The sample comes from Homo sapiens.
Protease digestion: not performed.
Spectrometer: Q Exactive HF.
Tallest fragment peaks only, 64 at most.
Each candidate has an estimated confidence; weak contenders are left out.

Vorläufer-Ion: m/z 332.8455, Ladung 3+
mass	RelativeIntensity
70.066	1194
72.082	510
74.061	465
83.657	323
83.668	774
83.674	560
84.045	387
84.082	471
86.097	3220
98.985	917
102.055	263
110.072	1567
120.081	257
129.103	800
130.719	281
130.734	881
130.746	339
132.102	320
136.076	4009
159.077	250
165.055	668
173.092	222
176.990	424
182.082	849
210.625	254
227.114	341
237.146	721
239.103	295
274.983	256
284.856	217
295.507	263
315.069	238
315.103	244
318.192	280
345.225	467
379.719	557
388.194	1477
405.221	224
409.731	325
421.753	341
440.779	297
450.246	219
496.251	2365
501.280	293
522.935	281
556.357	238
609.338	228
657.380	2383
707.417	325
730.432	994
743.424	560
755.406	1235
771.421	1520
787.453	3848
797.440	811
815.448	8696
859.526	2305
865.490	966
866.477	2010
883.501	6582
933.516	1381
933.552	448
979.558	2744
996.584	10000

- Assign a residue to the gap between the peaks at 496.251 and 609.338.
  The residue mass of leucine or isoleucine (L/I) is 113.084, which matches the gap of 113.087.

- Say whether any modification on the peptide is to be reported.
  No modifications to list.

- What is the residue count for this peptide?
  9 residues in total.

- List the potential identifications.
  SRSGIRTGY (99%)

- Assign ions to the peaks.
    815.448 b8
  136.076 imm(Y)
  787.453 a8
  86.097 imm(L/I)
  657.380 b6
  496.251 y4
  388.194 b4
  182.082 y1
  797.440 b8-H2O
  379.719 b7 2+
  74.061 imm(T)
  227.114 b2-NH3
  239.103 y2
  501.280 b5
  609.338 y5

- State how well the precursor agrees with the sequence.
  We calculate m/z 332.8456, so the error is -0.2 ppm.

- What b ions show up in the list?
  b4, b5, b6, b7 and b8.

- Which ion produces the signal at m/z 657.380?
  Ion: b6. m/z: 657.380. Corresponds to the first 6 residues (SRSGIR), charge 1+.